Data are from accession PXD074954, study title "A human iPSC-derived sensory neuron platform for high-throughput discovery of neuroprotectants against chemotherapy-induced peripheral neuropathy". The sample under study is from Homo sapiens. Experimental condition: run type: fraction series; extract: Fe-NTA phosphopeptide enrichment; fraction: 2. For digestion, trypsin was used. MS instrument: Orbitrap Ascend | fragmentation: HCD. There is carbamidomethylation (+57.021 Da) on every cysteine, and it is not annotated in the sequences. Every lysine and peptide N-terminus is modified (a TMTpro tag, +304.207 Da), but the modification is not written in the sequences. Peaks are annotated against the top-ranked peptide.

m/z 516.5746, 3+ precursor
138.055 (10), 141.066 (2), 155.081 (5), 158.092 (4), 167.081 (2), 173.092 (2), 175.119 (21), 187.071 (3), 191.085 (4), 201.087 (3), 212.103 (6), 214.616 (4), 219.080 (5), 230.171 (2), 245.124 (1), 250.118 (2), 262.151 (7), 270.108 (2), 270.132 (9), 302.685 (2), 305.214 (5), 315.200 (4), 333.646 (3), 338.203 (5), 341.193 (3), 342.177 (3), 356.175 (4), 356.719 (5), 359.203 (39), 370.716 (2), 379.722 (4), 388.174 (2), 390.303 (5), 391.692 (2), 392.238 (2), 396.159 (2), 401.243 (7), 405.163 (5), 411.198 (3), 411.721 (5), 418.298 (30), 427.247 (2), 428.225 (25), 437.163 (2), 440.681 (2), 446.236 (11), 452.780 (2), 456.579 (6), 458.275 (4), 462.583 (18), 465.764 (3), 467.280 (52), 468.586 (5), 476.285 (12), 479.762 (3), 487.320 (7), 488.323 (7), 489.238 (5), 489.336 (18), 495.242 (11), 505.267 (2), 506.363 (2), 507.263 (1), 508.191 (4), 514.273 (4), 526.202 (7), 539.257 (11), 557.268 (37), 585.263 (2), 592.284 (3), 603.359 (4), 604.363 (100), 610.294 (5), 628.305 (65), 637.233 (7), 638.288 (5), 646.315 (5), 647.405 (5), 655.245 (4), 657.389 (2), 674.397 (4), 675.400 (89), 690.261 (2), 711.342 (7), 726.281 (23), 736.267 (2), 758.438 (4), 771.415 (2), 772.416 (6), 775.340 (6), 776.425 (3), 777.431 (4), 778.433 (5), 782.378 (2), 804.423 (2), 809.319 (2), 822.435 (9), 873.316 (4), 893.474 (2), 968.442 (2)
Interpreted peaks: 158.09 -> y1-NH3; 173.09 -> int AE-CO; 175.12 -> y1; 187.07 -> int AD; 191.09 -> int AM(ox)-CO; 201.09 -> int AE; 214.62 -> y4-H3PO4(2+); 219.08 -> int AM(ox); 245.12 -> y2-NH3; 262.15 -> y2; 305.21 -> tag ion; 341.19 -> y3-H2O; 342.18 -> y3-NH3; 359.20 -> y3; 388.17 -> y7-H3PO4(2+); 390.30 -> a1; 405.16 -> y7-CH4SO(2+); 418.30 -> b1; 428.23 -> y4-H3PO4; 437.16 -> y7(2+); 489.34 -> b2; 495.24 -> prec-CH4SO(3+); 508.19 -> y4-H2O; 526.20 -> y4; 557.27 -> y5-H3PO4; 604.36 -> b3; 628.31 -> y6-H3PO4; 637.23 -> y5-H2O; 647.41 -> a4; 655.25 -> y5; 657.39 -> b4-H2O; 675.40 -> b4; 726.28 -> y6; 758.44 -> b5-CH4SO; 775.34 -> y7-H3PO4; 804.42 -> b5-H2O; 809.32 -> y7-CH4SO; 822.44 -> b5; 873.32 -> y7; 893.47 -> b6
Candidates:
1. LADAM(ox)AES(ph)PSR (confidence 99%)
Modifications: oxidation on M5 and phosphorylation on S8
Theoretical neutral mass: 1546.7023 Da
Share of listed intensity explained: 65%
Backbone bonds with an ion: 10 of 10
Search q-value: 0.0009
Protein: BCAS3 microtubule associated cell migration factor (BCAS3, Q9H6U6)
Residues: 862-872
Protein's organism: Homo sapiens
Observed mass: 1546.702 Da